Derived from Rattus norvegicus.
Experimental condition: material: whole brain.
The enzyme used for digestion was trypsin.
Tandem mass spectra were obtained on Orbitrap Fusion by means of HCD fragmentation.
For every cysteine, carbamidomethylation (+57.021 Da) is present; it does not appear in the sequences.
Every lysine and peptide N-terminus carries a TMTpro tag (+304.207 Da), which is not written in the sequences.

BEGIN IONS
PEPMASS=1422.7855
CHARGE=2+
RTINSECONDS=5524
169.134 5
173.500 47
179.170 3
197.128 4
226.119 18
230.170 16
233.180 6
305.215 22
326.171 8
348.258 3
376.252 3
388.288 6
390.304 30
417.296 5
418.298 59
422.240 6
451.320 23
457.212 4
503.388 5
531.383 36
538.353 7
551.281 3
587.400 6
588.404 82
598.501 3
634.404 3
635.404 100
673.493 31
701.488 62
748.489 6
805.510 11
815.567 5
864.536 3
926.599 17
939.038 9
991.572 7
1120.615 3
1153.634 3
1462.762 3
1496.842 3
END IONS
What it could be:
1. LLGLPQPVEMGGLDEGEGLPSK - 0.99
Modified residues: only the fixed ones
Monoisotopic mass: 2843.5600 Da
Mass error: -1.2 ppm
Backbone bonds with an ion: 14 of 21
Protein match: protein-tyrosine-phosphatase (Ptpn5, A0A0G2QC31)
Position in protein: 51-72
Organism: Rattus norvegicus
Neutral mass: 2843.556 Da
Fragment matches: 451.320 -> y1 +K, 538.353 -> y2 +S, 635.404 -> y3 +P, 748.489 -> y4 +L, 805.510 -> y5 +G, 991.572 -> y7 +GE, 1120.615 -> y8 +E, 1462.762 -> y12, 418.298 -> b1 +L, 531.383 -> b2 +L, 588.404 -> b3 +G, 701.488 -> b4 +L, 926.599 -> b6 +PQ, 1496.842 -> b12, 390.304 -> a1, 503.388 -> a2, 673.493 -> a4, 169.134 -> int. PV-CO, 197.128 -> int. PV, 226.119 -> int. PQ, 326.171 -> int. PVE, 422.240 -> int. PQPV, 457.212 -> int. PVEM, 551.281 -> int. PQPVE, 305.215 -> intact tag